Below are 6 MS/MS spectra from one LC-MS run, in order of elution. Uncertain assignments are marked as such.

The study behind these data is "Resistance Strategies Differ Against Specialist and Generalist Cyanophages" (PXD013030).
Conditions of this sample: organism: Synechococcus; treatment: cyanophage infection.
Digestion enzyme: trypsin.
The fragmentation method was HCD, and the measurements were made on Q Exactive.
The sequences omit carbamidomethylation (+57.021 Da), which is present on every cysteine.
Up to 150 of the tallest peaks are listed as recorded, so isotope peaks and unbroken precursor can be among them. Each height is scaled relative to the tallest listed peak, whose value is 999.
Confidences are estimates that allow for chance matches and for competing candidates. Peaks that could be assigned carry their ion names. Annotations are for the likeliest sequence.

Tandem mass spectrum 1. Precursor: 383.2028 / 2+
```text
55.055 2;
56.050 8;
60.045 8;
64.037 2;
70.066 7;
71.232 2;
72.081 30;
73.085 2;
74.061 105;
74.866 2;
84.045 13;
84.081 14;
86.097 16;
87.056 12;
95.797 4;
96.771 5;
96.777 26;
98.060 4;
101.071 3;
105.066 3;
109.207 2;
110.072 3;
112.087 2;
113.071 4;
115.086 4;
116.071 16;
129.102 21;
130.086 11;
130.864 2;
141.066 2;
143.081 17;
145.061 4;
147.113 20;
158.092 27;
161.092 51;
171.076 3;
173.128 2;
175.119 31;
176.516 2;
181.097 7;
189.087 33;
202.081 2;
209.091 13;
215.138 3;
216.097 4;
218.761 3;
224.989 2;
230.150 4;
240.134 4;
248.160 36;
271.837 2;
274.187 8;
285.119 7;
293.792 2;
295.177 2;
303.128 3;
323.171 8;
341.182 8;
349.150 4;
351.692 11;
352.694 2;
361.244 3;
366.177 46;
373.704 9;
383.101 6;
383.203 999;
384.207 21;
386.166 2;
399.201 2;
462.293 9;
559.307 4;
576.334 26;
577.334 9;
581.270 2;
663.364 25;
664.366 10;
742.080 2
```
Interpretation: no confident match
Measured neutral mass: 764.391 Da

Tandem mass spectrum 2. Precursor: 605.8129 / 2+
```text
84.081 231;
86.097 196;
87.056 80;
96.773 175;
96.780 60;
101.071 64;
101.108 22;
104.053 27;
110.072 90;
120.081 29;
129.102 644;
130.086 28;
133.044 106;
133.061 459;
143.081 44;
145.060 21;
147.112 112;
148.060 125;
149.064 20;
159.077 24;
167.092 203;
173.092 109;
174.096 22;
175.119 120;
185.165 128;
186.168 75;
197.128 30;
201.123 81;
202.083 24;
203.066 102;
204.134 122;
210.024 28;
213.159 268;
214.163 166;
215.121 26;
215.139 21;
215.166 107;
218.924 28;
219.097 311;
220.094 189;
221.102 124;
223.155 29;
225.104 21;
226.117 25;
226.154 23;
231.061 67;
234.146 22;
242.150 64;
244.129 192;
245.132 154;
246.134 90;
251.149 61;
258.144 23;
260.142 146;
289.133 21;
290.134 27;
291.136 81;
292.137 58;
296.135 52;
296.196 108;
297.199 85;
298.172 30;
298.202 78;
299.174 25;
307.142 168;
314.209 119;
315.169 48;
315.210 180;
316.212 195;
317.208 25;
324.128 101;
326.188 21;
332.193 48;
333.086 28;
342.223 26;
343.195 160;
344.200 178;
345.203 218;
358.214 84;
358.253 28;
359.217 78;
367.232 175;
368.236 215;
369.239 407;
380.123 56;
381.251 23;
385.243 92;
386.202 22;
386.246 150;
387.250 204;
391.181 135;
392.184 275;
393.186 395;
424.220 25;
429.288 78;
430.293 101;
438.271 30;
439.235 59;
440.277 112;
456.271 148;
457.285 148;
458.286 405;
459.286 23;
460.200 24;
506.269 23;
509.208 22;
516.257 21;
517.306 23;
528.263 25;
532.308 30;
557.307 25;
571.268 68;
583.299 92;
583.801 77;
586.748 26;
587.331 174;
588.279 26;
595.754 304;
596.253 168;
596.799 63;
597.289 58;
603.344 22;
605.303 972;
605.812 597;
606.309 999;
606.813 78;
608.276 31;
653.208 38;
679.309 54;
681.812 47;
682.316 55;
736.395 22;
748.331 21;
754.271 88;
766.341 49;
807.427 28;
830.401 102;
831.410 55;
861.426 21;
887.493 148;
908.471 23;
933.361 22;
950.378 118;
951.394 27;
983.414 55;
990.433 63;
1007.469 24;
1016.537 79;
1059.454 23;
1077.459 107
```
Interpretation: no confident match
Measured neutral mass: 1209.611 Da

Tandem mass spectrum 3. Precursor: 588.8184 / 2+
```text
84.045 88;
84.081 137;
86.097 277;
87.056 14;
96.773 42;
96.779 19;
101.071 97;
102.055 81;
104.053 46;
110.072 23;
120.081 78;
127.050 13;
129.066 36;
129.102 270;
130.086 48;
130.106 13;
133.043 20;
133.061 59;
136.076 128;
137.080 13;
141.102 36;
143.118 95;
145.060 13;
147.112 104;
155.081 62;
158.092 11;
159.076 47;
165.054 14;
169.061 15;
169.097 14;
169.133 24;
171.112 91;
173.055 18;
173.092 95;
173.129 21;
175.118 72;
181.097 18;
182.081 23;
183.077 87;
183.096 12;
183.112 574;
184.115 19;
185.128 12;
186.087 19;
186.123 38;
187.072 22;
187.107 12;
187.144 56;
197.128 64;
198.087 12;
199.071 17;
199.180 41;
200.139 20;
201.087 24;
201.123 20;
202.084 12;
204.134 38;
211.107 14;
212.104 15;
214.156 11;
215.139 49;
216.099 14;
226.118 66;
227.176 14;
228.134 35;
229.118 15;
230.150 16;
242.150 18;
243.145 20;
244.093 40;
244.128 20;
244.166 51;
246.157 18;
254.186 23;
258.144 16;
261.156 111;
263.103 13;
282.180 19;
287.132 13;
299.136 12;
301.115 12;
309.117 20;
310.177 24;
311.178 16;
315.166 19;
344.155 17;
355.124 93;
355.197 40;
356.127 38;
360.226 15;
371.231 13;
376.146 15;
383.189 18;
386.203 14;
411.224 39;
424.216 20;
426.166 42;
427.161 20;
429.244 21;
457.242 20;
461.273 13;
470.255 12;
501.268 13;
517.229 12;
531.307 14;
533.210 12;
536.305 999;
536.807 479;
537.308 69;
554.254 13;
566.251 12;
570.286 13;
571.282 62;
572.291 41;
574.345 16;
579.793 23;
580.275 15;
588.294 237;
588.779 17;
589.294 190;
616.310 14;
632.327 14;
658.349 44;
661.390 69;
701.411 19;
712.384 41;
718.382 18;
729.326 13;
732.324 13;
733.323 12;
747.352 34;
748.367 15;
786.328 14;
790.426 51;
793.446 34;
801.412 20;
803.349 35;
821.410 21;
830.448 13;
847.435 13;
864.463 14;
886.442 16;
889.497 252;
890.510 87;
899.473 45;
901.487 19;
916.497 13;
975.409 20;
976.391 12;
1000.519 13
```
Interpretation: unknown
Measured neutral mass: 1175.622 Da

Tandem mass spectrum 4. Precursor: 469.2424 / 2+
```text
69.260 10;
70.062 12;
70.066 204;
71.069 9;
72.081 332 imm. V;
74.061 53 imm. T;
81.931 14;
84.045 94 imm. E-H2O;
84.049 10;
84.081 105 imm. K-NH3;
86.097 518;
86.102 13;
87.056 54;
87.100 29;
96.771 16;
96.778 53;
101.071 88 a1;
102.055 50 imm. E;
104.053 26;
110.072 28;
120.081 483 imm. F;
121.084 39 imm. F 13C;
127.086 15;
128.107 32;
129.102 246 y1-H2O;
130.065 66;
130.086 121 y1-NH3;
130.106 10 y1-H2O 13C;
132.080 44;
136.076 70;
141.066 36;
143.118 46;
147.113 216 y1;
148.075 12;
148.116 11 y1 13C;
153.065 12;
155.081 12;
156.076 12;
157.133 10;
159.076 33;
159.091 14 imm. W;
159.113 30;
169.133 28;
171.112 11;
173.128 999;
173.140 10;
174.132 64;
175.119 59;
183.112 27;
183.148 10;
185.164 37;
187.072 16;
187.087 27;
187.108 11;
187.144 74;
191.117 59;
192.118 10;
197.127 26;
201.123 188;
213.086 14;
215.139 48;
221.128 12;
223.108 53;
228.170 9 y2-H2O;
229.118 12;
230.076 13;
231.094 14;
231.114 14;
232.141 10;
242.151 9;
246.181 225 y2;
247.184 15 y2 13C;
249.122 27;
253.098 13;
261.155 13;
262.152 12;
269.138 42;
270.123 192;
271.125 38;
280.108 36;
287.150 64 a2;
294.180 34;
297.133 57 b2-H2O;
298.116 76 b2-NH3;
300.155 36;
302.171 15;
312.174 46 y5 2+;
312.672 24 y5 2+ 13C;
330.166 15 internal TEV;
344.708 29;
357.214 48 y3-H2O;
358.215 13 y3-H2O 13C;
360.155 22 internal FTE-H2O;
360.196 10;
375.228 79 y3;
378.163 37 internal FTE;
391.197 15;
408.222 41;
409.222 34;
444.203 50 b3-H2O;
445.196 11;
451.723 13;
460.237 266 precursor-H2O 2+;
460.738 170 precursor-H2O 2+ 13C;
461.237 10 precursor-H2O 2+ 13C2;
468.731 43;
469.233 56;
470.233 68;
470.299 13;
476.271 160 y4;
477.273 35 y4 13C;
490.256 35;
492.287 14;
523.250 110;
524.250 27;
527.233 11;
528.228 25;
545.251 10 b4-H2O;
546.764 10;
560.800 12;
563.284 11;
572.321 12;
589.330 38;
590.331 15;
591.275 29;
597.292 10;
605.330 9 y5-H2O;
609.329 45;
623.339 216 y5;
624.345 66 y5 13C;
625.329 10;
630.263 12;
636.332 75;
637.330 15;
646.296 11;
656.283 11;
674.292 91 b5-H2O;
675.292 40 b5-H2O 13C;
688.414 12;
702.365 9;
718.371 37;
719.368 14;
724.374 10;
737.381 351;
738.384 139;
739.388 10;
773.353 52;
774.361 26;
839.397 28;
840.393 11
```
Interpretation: QWFTEVK
Confidence: fairly high, 85%
Other possibilities: something unlisted (very low, 15%)
Chemical formula: C45H64N10O12; Measured neutral mass: 936.470 Da

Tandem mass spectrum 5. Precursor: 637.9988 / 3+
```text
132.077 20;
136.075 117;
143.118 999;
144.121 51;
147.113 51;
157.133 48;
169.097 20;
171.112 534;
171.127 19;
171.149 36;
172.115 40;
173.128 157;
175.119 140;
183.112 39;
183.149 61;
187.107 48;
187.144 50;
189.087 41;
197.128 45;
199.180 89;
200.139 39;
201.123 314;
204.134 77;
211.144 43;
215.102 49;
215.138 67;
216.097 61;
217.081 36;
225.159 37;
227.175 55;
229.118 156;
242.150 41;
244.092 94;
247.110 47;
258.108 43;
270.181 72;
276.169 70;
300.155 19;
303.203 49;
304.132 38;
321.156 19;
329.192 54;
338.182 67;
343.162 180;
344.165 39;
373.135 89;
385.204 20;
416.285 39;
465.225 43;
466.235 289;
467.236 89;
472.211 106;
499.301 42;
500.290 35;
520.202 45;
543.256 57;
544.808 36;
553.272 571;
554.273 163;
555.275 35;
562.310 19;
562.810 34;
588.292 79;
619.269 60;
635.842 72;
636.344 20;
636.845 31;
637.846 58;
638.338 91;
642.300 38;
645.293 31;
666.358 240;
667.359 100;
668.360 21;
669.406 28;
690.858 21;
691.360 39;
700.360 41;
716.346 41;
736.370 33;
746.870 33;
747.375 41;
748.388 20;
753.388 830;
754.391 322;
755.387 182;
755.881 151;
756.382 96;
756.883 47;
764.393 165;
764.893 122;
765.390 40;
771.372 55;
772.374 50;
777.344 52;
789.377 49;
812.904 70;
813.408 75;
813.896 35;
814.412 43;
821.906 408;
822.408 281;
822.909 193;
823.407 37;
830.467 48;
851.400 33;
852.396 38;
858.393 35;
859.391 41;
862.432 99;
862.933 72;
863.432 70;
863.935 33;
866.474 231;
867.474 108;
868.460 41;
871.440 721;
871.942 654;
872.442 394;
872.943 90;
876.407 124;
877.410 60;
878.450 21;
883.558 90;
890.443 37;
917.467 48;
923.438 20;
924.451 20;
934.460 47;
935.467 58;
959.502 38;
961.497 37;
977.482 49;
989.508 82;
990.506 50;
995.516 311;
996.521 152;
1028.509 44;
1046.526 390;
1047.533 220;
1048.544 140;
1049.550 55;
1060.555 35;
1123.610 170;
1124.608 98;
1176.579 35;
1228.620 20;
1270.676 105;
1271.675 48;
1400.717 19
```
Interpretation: no peptide assigned
Measured neutral mass: 1910.975 Da

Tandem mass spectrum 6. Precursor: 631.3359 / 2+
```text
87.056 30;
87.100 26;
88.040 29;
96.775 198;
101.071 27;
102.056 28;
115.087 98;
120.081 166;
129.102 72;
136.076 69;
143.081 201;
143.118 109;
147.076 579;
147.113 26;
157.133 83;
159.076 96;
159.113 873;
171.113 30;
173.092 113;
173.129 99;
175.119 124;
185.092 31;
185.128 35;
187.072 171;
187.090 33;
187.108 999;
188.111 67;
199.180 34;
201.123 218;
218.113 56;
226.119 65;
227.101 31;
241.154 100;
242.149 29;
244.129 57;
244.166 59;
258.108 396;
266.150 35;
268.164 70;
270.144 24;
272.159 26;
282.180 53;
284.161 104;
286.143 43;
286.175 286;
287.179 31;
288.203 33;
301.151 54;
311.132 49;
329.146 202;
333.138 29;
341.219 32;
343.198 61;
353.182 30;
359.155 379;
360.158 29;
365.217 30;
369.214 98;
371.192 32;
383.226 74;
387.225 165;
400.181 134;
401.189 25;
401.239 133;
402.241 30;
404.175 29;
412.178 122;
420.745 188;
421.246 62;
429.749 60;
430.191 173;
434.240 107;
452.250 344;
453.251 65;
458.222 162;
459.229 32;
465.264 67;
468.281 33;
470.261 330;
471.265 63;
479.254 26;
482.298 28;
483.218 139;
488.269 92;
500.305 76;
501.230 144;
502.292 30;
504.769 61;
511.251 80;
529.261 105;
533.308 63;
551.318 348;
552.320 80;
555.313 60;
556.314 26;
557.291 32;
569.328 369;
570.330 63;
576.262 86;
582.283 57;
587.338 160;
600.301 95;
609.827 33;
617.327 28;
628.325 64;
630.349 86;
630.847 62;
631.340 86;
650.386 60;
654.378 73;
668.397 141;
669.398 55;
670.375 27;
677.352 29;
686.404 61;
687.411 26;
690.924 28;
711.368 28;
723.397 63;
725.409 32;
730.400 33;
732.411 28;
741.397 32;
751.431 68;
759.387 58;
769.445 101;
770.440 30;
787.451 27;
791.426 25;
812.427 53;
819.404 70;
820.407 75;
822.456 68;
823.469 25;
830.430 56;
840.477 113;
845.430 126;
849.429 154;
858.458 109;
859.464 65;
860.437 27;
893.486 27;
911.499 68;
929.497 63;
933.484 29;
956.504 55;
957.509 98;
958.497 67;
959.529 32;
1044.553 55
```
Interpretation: unassigned
Measured neutral mass: 1260.657 Da